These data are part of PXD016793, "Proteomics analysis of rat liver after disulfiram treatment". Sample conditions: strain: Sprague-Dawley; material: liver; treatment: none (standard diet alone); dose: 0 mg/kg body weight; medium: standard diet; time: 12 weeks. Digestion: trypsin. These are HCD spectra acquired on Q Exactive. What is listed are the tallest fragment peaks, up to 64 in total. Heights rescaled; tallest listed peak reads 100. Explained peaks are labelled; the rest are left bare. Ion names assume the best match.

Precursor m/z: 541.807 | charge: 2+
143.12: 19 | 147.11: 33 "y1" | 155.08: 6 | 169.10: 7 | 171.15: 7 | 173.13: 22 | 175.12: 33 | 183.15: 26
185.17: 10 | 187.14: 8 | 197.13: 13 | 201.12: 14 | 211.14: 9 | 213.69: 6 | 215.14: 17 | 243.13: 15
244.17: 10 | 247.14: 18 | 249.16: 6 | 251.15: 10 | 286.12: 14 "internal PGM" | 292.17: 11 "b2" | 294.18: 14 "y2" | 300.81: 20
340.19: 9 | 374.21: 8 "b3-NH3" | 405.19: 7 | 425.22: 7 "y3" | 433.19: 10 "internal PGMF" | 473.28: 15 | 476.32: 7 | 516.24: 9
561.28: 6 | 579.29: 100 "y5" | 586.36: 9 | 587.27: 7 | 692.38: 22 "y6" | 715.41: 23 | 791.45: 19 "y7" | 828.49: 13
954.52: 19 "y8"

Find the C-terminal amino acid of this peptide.
Lysine, symbol K.

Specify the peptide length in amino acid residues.
Residue count: 9.

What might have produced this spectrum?
KYVIPGMFK
Certainty: 99%

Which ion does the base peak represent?
m/z 579.29 represents y5, namely the last 5 residues (PGMFK), charge 1+.

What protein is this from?
Cytoplasmic aconitate hydratase (Aco1, Q63270), residues 602 to 610.

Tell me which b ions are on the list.
b2.

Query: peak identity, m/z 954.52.
The annotation at m/z 954.52 is y8, which stands for the last 8 residues (YVIPGMFK), charge 1+.